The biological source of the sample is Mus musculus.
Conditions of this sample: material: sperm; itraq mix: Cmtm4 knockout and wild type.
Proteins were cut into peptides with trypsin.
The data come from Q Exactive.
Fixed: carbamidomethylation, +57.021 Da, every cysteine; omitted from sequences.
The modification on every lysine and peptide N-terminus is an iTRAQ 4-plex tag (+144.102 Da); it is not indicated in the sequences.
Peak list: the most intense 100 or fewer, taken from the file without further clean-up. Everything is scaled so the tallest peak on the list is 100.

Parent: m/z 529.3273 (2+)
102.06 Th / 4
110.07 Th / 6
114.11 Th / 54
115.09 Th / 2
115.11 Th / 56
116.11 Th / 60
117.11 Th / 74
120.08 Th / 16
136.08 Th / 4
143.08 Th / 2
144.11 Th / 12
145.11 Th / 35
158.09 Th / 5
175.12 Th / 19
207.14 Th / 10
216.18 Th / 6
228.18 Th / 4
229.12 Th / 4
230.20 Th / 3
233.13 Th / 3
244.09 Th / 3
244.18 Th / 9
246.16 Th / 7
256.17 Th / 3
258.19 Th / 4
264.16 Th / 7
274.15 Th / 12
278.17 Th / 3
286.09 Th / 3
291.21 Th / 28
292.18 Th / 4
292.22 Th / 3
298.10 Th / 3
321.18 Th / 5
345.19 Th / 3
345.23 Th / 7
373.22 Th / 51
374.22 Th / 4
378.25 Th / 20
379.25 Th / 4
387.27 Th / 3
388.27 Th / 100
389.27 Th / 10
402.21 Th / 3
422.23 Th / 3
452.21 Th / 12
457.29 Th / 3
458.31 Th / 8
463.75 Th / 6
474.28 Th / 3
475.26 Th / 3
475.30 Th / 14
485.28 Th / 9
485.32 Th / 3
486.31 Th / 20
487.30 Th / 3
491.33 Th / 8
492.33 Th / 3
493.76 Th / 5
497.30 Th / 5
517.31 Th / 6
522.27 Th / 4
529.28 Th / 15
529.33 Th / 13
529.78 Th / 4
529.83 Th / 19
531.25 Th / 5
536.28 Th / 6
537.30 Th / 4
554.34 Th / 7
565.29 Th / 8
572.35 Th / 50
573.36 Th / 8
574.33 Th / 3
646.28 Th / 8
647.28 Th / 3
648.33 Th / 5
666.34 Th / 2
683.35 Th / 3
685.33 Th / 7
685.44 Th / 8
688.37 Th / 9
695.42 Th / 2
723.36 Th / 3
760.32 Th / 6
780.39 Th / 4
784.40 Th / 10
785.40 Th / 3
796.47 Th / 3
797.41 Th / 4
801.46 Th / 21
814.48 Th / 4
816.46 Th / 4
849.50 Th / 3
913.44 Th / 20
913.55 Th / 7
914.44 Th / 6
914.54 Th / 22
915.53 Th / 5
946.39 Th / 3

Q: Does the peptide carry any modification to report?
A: None to report.

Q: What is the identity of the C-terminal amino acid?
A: K (lysine).

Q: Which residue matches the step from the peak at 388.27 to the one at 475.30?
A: Subtraction gives 87.03, which matches the residue mass of serine (S) (87.03).

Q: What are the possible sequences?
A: VEIPSPK [confident]

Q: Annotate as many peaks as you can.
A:
| m/z | ion |
|---|---|
| 102.06 | immonium E |
| 114.11 | reporter ion |
| 115.11 | reporter ion |
| 116.11 | reporter ion |
| 117.11 | reporter ion |
| 145.11 | cleaved tag |
| 216.18 | a1 |
| 244.18 | b1 |
| 291.21 | y1 |
| 292.22 | y1 13C |
| 345.23 | a2 |
| 373.22 | b2 |
| 374.22 | b2 13C |
| 388.27 | y2 |
| 389.27 | y2 13C |
| 457.29 | y3-H2O |
| 458.31 | a3 |
| 475.30 | y3 |
| 486.31 | b3 |
| 487.30 | b3 13C |
| 529.33 | parent 2+ |
| 554.34 | y4-H2O |
| 572.35 | y4 |
| 573.36 | y4 13C |
| 685.44 | y5 |
| 796.47 | y6-H2O |
| 814.48 | y6 |

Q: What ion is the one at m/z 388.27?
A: At m/z 388.27: y2, corresponding to the last 2 residues (PK), charge 1+.

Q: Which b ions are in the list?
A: b1, b2 and b3.

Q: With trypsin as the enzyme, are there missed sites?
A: Missed sites: 0.